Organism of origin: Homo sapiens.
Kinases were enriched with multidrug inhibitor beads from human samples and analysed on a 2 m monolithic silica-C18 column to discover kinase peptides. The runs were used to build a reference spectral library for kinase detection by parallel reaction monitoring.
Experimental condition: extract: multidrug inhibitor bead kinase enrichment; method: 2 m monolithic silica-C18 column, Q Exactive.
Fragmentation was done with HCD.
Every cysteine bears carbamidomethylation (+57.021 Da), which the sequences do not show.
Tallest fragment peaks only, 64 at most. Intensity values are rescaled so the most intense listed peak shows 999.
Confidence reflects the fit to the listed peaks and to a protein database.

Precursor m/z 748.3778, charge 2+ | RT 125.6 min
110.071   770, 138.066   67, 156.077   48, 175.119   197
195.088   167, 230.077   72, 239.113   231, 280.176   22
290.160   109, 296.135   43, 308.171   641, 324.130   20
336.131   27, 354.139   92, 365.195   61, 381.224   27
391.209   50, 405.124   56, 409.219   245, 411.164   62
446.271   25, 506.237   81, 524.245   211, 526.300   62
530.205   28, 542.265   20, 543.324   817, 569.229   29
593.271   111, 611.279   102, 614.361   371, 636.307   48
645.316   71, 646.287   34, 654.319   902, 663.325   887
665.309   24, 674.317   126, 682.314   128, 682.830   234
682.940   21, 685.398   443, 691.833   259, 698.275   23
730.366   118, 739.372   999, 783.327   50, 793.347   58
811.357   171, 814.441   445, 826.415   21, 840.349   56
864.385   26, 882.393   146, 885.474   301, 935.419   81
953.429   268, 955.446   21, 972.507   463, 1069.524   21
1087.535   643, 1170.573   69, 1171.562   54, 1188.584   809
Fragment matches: y1 +R 175.119; y4 +GTI 446.271; y5 +P 543.324; y6 +A 614.361; y7 +A 685.398; y8 +E 814.441; y9 +A 885.474; y10 +S 972.507; y11 +D 1087.535; y12 +T 1188.584; y13^2 +H 663.325; y14^2 +G 691.833; b3 +IGH 308.171; b4 +T 409.219; b5 +D 524.245; b6 +S 611.279; b7 +A 682.314; b8 +E 811.357; b9 +A 882.393; b10 +A 953.429; y5-NH3 526.300; y11-H2O 1069.524; y12-H2O 1170.573; y12-NH3 1171.562; y13-H2O^2 654.319; y14-H2O^2 682.830; b3-H2O 290.160; b4-H2O 391.209; b5-H2O 506.237; b6-H2O 593.271; b8-H2O 793.347; b9-H2O 864.385; b10-H2O 935.419; a3 280.176; a4 381.224; p-H2O^2 739.372; int(GH) 195.088; int(HT) 239.113; int(GHT) 296.135; int(HTD-H2O) 336.131; int(HTD) 354.139; int(GHTD) 411.164; imm H 110.071
Peptide candidates:
1. IGHTDSAEAAPGTIR (near certain, 99%)
Molecular formula: C62H102N20O23
Mass error: -1.1 ppm
Bonds covered: 12 of 14
From protein: Nucleoside diphosphate kinase, mitochondrial (NME4, O00746)
Order taken from the database: G12-I14